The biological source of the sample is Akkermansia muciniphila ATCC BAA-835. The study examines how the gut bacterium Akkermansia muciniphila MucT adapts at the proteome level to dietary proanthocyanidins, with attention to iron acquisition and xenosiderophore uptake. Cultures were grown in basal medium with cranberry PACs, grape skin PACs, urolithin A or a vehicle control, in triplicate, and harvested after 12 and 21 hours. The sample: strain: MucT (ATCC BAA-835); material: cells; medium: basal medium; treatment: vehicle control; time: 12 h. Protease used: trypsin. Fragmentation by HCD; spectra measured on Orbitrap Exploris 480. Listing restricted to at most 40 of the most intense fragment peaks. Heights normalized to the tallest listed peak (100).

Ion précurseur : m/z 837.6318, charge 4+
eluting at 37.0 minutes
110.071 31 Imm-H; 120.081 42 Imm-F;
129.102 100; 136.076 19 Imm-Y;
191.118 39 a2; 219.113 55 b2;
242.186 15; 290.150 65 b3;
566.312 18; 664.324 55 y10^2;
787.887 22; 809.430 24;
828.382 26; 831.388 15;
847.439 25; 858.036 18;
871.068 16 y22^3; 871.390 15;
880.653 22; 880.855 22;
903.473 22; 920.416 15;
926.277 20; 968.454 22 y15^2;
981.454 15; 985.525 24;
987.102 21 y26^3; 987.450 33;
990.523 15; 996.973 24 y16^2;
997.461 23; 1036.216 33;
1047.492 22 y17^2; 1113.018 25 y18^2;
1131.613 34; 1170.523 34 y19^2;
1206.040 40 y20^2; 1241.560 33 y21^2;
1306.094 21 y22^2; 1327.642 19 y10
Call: AFAVGSGFEAADMTGLEHNDPFYMQGC(pam)RVR [35%]